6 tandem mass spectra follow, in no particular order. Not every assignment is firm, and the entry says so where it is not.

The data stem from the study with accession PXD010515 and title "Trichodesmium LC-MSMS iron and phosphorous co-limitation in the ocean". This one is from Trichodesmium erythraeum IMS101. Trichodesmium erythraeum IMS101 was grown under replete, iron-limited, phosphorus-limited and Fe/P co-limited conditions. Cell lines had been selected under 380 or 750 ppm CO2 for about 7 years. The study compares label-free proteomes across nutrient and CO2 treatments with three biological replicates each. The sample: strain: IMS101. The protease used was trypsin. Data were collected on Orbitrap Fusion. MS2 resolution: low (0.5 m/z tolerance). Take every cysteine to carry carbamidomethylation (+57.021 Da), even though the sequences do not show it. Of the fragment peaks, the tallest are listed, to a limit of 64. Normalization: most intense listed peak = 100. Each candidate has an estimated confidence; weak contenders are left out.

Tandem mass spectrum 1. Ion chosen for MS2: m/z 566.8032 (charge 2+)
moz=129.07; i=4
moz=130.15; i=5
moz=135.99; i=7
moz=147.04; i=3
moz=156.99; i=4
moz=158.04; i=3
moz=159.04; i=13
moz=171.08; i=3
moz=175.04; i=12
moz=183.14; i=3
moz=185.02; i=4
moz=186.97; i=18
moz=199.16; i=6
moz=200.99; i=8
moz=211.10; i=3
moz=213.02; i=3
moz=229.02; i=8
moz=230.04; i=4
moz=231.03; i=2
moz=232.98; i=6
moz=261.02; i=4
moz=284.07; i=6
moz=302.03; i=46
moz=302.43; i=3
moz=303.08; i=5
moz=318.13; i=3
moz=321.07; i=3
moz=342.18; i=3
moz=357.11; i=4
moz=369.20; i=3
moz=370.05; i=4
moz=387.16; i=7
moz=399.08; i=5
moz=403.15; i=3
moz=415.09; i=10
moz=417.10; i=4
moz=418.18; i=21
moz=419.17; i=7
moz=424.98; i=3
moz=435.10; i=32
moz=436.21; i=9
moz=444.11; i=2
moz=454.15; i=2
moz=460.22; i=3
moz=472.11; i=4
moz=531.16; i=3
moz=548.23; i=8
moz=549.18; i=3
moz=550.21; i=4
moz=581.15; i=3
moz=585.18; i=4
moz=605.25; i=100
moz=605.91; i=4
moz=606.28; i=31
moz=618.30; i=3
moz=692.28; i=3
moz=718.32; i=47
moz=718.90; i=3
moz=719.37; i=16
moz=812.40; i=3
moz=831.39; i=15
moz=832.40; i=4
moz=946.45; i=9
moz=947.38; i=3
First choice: DADLIGIPYR - high
Observed mass: 1131.592 Da; Residues whose order the peaks leave open: D1-A2, P8-Y9
Fragment matches: 135.99 = immonium Y | 156.99 = y1-H2O | 159.04 = a2 | 175.04 = y1 | 186.97 = b2 | 284.07 = b3-H2O | 302.03 = b3 | 321.07 = y2-NH3 | 387.16 = a4 | 415.09 = b4 | 417.10 = y3-H2O | 418.18 = y3-NH3 | 419.17 = y3-NH3+i | 435.10 = y3 | 436.21 = y3+i | 531.16 = y4-NH3 | 548.23 = y4 | 549.18 = y4+i | 585.18 = b6 | 605.25 = y5 | 718.32 = y6 | 831.39 = y7 | 832.40 = y7+i | 946.45 = y8 | 947.38 = y8+i

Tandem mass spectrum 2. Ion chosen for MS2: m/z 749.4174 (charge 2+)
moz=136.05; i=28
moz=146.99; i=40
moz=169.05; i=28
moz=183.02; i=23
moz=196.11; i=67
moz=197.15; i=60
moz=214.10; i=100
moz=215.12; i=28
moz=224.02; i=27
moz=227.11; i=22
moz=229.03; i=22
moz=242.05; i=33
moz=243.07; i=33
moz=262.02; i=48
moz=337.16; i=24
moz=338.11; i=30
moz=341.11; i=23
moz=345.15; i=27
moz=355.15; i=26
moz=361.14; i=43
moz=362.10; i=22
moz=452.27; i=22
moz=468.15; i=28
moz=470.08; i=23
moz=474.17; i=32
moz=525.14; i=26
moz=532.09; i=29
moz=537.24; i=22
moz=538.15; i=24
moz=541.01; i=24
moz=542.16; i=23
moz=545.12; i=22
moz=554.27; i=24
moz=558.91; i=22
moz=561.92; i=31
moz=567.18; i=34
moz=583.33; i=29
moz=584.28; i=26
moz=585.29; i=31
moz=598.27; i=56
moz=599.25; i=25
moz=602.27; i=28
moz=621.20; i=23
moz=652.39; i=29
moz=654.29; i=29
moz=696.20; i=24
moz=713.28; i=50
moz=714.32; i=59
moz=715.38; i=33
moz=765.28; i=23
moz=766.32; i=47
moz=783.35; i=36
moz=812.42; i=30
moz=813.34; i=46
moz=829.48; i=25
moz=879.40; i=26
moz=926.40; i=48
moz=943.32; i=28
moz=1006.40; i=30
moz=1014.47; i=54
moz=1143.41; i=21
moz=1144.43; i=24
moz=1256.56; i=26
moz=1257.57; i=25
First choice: QILEANNLQIVDK - high
Observed mass: 1496.820 Da; Residues whose order the peaks leave open: Q1-I2
Fragment matches: 146.99 = y1 | 214.10 = a2 | 224.02 = b2-H2O | 242.05 = b2 | 262.02 = y2 | 337.16 = b3-H2O | 338.11 = b3-NH3 | 355.15 = b3 | 361.14 = y3 | 474.17 = y4 | 537.24 = b5-H2O | 538.15 = b5-NH3 | 602.27 = y5 | 715.38 = y6 | 765.28 = b7-H2O | 766.32 = b7-NH3 | 783.35 = b7 | 829.48 = y7 | 879.40 = b8-NH3 | 943.32 = y8 | 1006.40 = b9-H2O | 1014.47 = y9 | 1143.41 = y10 | 1256.56 = y11 | 1257.57 = y11+i

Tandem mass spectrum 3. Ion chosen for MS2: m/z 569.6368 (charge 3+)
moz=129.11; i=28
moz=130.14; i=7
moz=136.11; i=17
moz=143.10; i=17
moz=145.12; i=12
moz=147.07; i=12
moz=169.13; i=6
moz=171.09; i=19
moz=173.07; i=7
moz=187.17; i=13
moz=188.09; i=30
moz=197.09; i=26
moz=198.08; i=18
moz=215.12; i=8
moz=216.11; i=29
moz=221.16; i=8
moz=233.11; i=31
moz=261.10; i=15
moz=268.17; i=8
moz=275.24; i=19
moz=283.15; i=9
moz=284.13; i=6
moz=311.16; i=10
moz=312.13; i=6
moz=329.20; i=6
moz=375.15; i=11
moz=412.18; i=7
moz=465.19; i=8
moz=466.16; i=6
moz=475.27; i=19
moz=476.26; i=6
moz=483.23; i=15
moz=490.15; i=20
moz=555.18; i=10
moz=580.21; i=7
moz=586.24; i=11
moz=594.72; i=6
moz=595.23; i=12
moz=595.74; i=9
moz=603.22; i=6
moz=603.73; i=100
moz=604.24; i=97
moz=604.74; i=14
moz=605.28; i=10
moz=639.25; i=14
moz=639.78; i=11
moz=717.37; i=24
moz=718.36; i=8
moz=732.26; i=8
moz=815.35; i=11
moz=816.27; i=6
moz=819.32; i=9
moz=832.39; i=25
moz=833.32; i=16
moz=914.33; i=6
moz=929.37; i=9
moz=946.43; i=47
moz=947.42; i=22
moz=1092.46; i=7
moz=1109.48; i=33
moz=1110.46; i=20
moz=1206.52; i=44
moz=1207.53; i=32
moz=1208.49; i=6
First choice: NTLTAPYNDLETVKK - high
Observed mass: 1705.889 Da; Residues whose order the peaks leave open: N1-T2, T12-V13
Fragment matches: 136.11 = immonium Y | 147.07 = y1 | 188.09 = a2 | 216.11 = b2 | 275.24 = y2 | 311.16 = b3-H2O | 329.20 = b3 | 412.18 = b4-H2O | 475.27 = y4 | 476.26 = y4+i | 483.23 = b5-H2O | 555.18 = y9(2+) | 580.21 = b6-H2O | 586.24 = y5-H2O | 594.72 = y10-H2O(2+) | 603.73 = y10(2+) | 604.24 = y5 | 639.25 = y11(2+) | 717.37 = y6 | 718.36 = y6+i | 815.35 = y7-NH3 | 816.27 = y7-NH3+i | 832.39 = y7 | 833.32 = y7+i | 929.37 = y8-NH3 | 946.43 = y8 | 947.42 = y8+i | 1092.46 = y9-NH3 | 1109.48 = y9 | 1110.46 = y9+i | 1206.52 = y10 | 1207.53 = y10+i

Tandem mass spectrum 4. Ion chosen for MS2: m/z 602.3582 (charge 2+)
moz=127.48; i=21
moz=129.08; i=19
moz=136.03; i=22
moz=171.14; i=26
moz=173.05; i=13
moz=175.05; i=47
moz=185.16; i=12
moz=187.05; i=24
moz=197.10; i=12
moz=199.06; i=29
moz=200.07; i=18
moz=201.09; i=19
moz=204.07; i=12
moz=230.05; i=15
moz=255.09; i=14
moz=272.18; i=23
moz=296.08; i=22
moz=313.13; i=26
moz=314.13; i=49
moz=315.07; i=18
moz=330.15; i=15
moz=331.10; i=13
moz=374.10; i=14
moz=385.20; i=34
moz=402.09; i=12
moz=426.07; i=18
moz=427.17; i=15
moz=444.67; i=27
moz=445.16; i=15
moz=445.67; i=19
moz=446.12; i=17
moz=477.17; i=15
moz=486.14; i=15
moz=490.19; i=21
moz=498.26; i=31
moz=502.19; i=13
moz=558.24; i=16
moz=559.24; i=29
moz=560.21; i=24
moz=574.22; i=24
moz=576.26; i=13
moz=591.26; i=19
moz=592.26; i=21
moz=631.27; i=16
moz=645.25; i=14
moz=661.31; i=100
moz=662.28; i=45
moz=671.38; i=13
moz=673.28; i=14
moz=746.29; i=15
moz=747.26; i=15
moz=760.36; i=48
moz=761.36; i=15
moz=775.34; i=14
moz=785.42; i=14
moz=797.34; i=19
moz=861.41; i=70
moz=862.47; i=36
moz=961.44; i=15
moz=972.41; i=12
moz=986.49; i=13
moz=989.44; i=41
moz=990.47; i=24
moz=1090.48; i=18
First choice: ITQTVYILPR - high
Observed mass: 1202.702 Da; Residues whose order the peaks leave open: none
Fragment matches: 136.03 = immonium Y | 175.05 = y1 | 187.05 = a2 | 197.10 = b2-H2O | 255.09 = y2-NH3 | 272.18 = y2 | 385.20 = y3 | 426.07 = b4-H2O | 498.26 = y4 | 661.31 = y5 | 662.28 = y5+i | 760.36 = y6 | 761.36 = y6+i | 861.41 = y7 | 862.47 = y7+i | 989.44 = y8 | 990.47 = y8+i | 1090.48 = y9

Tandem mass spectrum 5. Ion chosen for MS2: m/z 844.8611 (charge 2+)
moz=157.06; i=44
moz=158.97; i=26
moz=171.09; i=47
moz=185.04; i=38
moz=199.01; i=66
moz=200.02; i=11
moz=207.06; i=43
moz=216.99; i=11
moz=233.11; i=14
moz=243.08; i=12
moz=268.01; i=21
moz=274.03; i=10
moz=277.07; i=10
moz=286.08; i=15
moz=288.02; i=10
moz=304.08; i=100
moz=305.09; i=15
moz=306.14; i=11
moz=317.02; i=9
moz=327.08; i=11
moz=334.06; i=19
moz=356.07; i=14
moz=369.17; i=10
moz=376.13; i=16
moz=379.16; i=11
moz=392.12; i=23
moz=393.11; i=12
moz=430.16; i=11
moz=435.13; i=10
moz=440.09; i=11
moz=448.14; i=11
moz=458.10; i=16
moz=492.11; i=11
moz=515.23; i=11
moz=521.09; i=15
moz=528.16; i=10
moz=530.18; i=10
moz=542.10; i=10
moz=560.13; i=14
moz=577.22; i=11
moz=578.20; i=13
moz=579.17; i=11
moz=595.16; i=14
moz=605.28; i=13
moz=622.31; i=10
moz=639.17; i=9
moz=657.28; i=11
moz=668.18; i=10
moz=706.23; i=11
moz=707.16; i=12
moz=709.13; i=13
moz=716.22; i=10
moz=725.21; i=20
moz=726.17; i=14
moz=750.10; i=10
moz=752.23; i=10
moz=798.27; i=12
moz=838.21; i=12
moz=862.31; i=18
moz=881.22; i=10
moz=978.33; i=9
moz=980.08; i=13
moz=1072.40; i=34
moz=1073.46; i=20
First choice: MGTWFFEDEIEPTS - low
Observed mass: 1687.708 Da
Fragment matches: 158.97 = immonium W | 171.09 = b2-H2O | 207.06 = y2 | 304.08 = y3 | 448.14 = a4 | 458.10 = b4-H2O | 605.28 = b5-H2O | 657.28 = y6-H2O | 752.23 = b6-H2O

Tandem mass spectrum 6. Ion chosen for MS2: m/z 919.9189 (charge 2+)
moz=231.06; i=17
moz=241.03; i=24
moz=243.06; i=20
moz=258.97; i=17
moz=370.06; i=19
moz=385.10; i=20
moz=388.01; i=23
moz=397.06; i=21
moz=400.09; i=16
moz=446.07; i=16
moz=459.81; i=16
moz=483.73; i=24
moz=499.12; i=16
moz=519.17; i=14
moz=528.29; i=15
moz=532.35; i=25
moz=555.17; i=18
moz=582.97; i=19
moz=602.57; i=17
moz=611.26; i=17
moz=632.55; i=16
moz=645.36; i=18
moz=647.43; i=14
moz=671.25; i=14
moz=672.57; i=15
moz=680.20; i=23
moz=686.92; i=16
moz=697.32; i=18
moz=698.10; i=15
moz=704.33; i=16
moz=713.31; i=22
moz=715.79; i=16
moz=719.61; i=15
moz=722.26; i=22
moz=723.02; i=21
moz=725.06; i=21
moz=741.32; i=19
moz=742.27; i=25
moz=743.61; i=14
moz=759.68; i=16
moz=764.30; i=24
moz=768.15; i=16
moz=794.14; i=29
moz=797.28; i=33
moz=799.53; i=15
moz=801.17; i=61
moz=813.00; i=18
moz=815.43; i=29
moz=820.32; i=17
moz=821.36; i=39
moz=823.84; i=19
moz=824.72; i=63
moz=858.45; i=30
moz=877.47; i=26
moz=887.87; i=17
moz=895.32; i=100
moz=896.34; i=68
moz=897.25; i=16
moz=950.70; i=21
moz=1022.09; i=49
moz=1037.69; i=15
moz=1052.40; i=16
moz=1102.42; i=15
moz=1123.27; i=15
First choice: EEELENSLPTNADYSK - fairly high
Observed mass: 1837.823 Da; Residues whose order the peaks leave open: L4-L8, P9-T10, N11-D13, Y14-K16
Fragment matches: 231.06 = a2 | 241.03 = b2-H2O | 258.97 = b2 | 370.06 = b3-H2O | 388.01 = b3 | 397.06 = y3 | 680.20 = y6-NH3 | 697.32 = y6 | 895.32 = y8 | 896.34 = y8+i